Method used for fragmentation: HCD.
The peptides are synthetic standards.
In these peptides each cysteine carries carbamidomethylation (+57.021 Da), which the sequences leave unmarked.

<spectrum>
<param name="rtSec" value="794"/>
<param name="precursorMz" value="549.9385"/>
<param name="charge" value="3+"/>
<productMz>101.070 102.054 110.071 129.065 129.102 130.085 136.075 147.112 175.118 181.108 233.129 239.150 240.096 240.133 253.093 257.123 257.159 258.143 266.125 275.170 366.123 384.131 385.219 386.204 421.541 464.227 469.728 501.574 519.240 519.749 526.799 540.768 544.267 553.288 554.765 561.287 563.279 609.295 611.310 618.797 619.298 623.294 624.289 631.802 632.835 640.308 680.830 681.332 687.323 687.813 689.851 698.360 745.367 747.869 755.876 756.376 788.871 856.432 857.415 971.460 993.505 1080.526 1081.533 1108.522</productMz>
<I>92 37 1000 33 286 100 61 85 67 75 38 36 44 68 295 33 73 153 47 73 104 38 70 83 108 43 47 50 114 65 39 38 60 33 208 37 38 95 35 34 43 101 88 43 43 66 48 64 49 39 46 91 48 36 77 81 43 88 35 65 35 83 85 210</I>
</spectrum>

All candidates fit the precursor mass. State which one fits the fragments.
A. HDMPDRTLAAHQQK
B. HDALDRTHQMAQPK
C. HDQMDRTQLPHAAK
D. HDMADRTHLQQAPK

(A)
b and y ions matched: 13 for A, 4 for B, 4 for C and 6 for D.

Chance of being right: 99%
Peak assignments: Q immonium (101.07) | H immonium (110.07) | y1-18 (129.10) | y1-17 (130.09) | y1 (147.11) | b2 (253.09) | int(QQ) (257.12) | y2-18 (257.16) | y2-17 (258.14) | int(HQ) (266.13) | y2 (275.17) | b3-18 (366.12) | b3 (384.13) | y3-18 (385.22) | y3-17 (386.20) | b9^2+ (519.24) | y9^2+ (526.80) | precursor-17^3+ (544.27) | b10^2+ (554.77) | b11^2+ (623.29) | y11^2+ (632.84) | b12^2+ (687.32) | y12-17^2+ (689.85) | y12^2+ (698.36) | y13^2+ (755.88) | y13^2+ iso1 (756.38) | a10 (1080.53) | a10 iso1 (1081.53) | b10 (1108.52)